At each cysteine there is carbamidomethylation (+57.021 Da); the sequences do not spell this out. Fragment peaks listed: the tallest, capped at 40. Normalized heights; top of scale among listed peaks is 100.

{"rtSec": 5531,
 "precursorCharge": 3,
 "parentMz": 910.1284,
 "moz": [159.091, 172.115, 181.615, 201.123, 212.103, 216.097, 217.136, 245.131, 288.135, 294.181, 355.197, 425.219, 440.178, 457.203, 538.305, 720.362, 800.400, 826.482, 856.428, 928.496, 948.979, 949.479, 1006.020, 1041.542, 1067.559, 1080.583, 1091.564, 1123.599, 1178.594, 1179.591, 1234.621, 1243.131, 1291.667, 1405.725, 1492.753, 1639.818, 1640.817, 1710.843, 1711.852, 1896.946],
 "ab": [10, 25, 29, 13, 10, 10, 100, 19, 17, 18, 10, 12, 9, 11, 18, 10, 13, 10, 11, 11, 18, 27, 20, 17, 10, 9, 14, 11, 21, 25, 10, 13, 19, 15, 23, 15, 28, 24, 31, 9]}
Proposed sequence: MLSNTTAISVAFSNLSYKFDLMFK
Confidence in the match: 99%
Molecular formula: C125H194N28O36S2
Calculated mass: 2727.3652 Da
Precursor mass error: -0.7 ppm
Bonds covered: 14 of 23
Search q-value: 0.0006
Protein match: Tubulin alpha-4 chain (alphaTub67C, P06606)
Taxon: Drosophila melanogaster
Peptide ends: one end was not made by the enzyme
Peak assignments: 201.123 -> int LS, 216.097 -> int NT, 217.136 -> a_2+, 245.131 -> b_2+, 294.181 -> y_2+, 425.219 -> y_3+, 538.305 -> y_4+, 800.400 -> y_6+, 928.496 -> y_7+, 948.979 -> y_16++, 949.479 -> y_16++ isotope, 1091.564 -> y_8+, 1178.594 -> y_9+, 1179.591 -> y_9+ isotope, 1291.667 -> y_10+, 1405.725 -> y_11+, 1492.753 -> y_12+, 1639.818 -> y_13+, 1640.817 -> y_13+ isotope, 1710.843 -> y_14+, 1711.852 -> y_14+ isotope, 1896.946 -> y_16+

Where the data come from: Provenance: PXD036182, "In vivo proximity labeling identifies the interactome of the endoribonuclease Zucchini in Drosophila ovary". Material from Drosophila melanogaster was analysed. Recorded for this sample: material: ovary; genotype: transgenic Zucchini-TurboID; treatment: bait: Zucchini-TurboID; extract: streptavidin-enriched biotinylated peptides. Protease: trypsin. How were the spectra acquired? On Orbitrap Eclipse, using HCD.